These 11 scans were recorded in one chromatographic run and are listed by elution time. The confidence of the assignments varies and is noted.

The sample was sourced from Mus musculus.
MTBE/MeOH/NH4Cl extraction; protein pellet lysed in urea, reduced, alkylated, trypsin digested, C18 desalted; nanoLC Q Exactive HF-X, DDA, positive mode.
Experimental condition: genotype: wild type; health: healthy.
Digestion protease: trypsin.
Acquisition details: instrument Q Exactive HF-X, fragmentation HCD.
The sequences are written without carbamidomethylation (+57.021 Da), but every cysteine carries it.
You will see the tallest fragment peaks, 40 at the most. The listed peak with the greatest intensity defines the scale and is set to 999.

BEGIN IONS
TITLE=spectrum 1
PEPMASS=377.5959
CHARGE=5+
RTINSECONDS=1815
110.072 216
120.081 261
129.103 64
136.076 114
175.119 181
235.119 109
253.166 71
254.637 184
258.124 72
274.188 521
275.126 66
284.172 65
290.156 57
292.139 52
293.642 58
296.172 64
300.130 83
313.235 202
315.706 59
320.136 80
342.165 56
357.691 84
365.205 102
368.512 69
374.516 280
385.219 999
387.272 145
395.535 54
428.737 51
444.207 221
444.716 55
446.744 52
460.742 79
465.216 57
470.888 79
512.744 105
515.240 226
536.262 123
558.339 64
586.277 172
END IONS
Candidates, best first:
1. RAHHTDKFSSQDSIVR - 90%
Molecular formula: C79H126N28O26
Monoisotopic mass: 1882.9398 Da
Intensity explained: 31%
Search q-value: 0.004
Peak labels: 274.188 -> y2, 120.081 -> F immonium, 444.207 -> internal QDSI, 110.072 -> H immonium, 175.119 -> y1, 387.272 -> y3, 365.205 -> b3, 470.888 -> b12^3+

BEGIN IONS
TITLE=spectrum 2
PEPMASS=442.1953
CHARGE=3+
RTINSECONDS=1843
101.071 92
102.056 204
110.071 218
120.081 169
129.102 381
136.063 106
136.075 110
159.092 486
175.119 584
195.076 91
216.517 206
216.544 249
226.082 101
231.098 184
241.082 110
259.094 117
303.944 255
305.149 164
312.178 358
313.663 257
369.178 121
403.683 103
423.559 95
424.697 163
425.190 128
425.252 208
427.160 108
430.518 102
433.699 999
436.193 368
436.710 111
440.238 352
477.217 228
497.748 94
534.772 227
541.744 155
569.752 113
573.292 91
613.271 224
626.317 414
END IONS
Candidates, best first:
1. QNEFRDEACR - 90%
Molecular formula: C52H81N19O20S
Monoisotopic mass: 1323.5626 Da
Intensity explained: 23%
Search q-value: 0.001
Peak labels: 175.119 -> y1, 436.193 -> p-H2O^3+, 477.217 -> y7^2+, 102.056 -> E immonium, 120.081 -> F immonium, 541.744 -> y8^2+, 403.683 -> y6^2+, 226.082 -> b2-NH3, 101.071 -> a1

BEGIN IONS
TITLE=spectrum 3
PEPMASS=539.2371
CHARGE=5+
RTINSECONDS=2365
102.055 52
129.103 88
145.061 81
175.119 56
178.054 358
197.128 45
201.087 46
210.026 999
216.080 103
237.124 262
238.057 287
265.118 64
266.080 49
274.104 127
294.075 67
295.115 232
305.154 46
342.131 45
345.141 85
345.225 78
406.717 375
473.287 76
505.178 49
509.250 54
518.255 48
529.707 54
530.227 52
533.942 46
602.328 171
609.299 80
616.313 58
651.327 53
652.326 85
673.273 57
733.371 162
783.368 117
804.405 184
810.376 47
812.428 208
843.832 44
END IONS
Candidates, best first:
1. HHDDPEKEQDNPEDPVNSPYSSR - 90%
Molecular formula: C111H162N34O45
Monoisotopic mass: 2691.1433 Da
Intensity explained: 8%
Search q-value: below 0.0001
Peak labels: 609.299 -> y5, 673.273 -> b11^2+, 175.119 -> y1, 102.055 -> E immonium, 505.178 -> b4, 810.376 -> y7, 305.154 -> y5^2+, 843.832 -> b14^2+

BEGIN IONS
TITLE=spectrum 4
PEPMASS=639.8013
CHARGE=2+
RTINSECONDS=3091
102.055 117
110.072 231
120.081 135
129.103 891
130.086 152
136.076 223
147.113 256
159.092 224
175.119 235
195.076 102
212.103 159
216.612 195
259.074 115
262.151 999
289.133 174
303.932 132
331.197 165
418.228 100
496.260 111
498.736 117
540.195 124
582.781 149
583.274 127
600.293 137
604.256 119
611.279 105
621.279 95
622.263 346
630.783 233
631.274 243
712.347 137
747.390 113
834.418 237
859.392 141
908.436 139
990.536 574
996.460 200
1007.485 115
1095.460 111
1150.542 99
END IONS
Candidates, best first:
1. NPAHYAEYWK - 99%
Molecular formula: C61H79N15O16
Monoisotopic mass: 1277.5829 Da
Intensity explained: 42%
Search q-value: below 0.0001
Peak labels: 129.103 -> y1-H2O, 147.113 -> y1, 631.274 -> p-NH3^2+, 630.783 -> p-H2O^2+, 110.072 -> H immonium, 159.092 -> W immonium, 136.076 -> Y immonium, 996.460 -> y7, 212.103 -> b2, 130.086 -> y1-NH3, 582.781 -> y9^2+, 859.392 -> y6, 498.736 -> y7^2+, 102.055 -> E immonium, 496.260 -> y3, 195.076 -> b2-NH3

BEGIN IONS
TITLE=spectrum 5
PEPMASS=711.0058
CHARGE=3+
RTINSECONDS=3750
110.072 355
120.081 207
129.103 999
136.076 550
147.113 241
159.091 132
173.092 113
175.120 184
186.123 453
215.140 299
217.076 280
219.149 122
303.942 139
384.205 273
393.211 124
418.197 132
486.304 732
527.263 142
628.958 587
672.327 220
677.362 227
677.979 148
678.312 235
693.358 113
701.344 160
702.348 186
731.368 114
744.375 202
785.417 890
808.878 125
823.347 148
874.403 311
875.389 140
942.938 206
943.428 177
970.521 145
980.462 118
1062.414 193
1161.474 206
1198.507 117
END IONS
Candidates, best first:
1. VFHMECEEVGKPSDPLTR - 99%
Molecular formula: C91H143N25O30S2
Monoisotopic mass: 2129.9874 Da
Intensity explained: 59%
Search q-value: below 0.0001
Peak labels: 785.417 -> y7, 486.304 -> y4, 628.958 -> y16^3+, 186.123 -> y3-H2O^2+, 110.072 -> H immonium, 874.403 -> y15^2+, 215.140 -> internal LT, 384.205 -> b3, 678.312 -> y17^3+ 13C, 120.081 -> F immonium, 942.938 -> y16^2+, 1161.474 -> b9, 744.375 -> y13^2+, 1062.414 -> b8, 175.120 -> y1, 677.979 -> y17^3+, 823.347 -> b14^2+, 970.521 -> y9, 808.878 -> y14^2+, 393.211 -> y7^2+, 219.149 -> a2

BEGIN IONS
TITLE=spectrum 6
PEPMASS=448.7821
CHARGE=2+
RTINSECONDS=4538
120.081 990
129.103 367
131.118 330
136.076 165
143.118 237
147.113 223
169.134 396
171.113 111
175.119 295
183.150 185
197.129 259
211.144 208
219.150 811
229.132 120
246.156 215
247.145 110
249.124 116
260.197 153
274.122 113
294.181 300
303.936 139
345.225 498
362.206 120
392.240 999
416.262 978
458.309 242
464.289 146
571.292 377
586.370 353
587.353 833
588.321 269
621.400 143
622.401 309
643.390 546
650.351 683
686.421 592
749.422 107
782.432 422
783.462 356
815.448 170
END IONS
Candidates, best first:
1. LPVEILGR - 99%
Molecular formula: C41H73N11O11
Monoisotopic mass: 895.5491 Da
Intensity explained: 30%
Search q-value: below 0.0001
Peak labels: 392.240 -> y7^2+, 587.353 -> y5, 686.421 -> y6, 345.225 -> y3, 294.181 -> y5^2+, 175.119 -> y1, 458.309 -> y4, 211.144 -> b2, 183.150 -> a2

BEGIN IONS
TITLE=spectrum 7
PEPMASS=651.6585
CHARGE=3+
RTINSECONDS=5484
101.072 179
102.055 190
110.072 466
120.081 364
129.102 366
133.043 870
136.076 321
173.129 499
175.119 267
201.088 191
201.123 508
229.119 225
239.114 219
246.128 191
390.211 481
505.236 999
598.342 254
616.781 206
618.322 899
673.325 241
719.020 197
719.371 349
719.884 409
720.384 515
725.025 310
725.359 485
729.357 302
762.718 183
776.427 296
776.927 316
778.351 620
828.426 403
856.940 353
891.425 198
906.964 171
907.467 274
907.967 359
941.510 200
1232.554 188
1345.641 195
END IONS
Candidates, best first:
1. SLQEAEKLYAEAEALCK - 60%
Peak labels: 133.043 -> C(cam) immonium, 201.123 -> b2, 173.129 -> a2, 129.102 -> y1-H2O, 136.076 -> Y immonium, 673.325 -> y6-H2O, 891.425 -> y8, 102.055 -> E immonium, 101.072 -> Q immonium

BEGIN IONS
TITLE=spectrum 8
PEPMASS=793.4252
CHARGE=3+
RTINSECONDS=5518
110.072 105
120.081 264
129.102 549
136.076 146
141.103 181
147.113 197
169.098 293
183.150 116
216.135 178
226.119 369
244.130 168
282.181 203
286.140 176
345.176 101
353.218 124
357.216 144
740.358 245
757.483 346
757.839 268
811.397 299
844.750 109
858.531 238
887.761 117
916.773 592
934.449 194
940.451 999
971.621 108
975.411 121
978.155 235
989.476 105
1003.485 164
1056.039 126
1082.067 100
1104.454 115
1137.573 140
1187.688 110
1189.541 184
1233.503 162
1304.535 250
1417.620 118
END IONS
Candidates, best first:
1. SKEAWDAGKFASEITPITISVK - 90%
Molecular formula: C108H172N26O34
Monoisotopic mass: 2377.2529 Da
Intensity explained: 28%
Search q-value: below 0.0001
Peak labels: 129.102 -> y1-H2O, 757.483 -> y7, 811.397 -> b15^2+, 120.081 -> F immonium, 858.531 -> y8, 147.113 -> y1, 216.135 -> b2, 1187.688 -> y11, 971.621 -> y9, 345.176 -> b3, 1082.067 -> y20^2+

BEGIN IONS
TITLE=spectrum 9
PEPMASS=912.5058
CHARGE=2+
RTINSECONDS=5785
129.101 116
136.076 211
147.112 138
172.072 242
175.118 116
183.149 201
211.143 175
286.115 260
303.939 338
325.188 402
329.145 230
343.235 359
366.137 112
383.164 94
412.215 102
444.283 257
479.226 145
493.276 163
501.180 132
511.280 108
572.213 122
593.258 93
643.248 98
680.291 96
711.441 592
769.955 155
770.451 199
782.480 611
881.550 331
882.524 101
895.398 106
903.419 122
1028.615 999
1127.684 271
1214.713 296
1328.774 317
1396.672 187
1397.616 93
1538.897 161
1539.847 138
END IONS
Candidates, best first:
1. NGNPLNSVFVAPAVTPVK - 99%
Molecular formula: C83H134N22O24
Monoisotopic mass: 1822.9941 Da
Intensity explained: 68%
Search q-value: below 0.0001
Peak labels: 1028.615 -> y10, 782.480 -> y8, 711.441 -> y7, 325.188 -> internal NPL, 343.235 -> y3, 881.550 -> y9, 1214.713 -> y12, 1127.684 -> y11, 286.115 -> b3, 444.283 -> y4, 172.072 -> b2, 183.149 -> internal PL-CO, 770.451 -> y15^2+ 13C, 211.143 -> internal PL, 1538.897 -> y15, 769.955 -> y15^2+, 479.226 -> b5-NH3, 147.112 -> y1, 129.101 -> y1-H2O, 366.137 -> b4-NH3, 383.164 -> b4

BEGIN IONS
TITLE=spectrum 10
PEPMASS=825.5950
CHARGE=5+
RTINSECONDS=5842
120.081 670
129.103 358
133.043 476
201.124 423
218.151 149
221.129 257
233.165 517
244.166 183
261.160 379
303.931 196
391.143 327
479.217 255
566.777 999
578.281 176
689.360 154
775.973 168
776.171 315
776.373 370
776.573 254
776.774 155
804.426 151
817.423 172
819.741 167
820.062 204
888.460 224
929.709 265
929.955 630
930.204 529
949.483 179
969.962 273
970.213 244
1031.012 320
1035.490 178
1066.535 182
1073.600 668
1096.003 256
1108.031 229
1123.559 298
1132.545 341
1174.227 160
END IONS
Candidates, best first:
1. FTCPVCLEVFEKPVQVPCGHVFCSACLQECLKPK - 60%
Peak labels: 120.081 -> F immonium, 929.955 -> y15-H2O^2+, 133.043 -> C(cam) immonium, 776.373 -> y32^5+ 13C2, 129.103 -> y1-H2O, 391.143 -> b3-H2O, 776.171 -> y32^5+ 13C, 221.129 -> a2, 1096.003 -> b18^2+, 776.573 -> y32^5+ 13C3, 244.166 -> y2, 775.973 -> y32^5+
Apparently also in the isolation window: FLFVDKNFMNSPM[Oxidation]AQADWVAK (3+, m/z 825.73): 218.151 -> y2, 261.160 -> b2, 689.360 -> y6, 817.423 -> y7, 888.460 -> y8, 1035.490 -> y9, 1132.545 -> y10

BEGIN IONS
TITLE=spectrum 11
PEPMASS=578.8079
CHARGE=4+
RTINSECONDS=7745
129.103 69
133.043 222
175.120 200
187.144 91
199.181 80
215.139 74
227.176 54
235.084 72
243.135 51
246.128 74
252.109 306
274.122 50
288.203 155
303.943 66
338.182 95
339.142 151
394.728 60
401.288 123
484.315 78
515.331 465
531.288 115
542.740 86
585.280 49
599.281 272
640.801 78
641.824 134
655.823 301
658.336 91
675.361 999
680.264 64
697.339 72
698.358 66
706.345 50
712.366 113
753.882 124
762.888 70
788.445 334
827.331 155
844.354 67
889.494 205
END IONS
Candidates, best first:
1. NHSPDEFKELILTLCNLIR - 99%
Molecular formula: C102H166N28O31S
Monoisotopic mass: 2311.1995 Da
Intensity explained: 87%
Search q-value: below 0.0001
Peak labels: 675.361 -> y5, 515.331 -> y4, 788.445 -> y6, 252.109 -> b2, 655.823 -> b11^2+, 599.281 -> b10^2+, 133.043 -> C(cam) immonium, 889.494 -> y7, 175.120 -> y1, 288.203 -> y2, 827.331 -> b7, 339.142 -> b3, 753.882 -> b13-H2O^2+, 401.288 -> y3, 712.366 -> b12^2+, 338.182 -> y5^2+, 187.144 -> internal LT-CO, 658.336 -> y5-NH3, 542.740 -> b9^2+, 199.181 -> internal LI-CO, 484.315 -> internal KELI, 246.128 -> internal LC-CO, 215.139 -> internal LT, 235.084 -> b2-NH3, 762.888 -> b13^2+, 680.264 -> b6, 394.728 -> y6^2+, 227.176 -> internal LI, 243.135 -> internal EL, 274.122 -> internal LC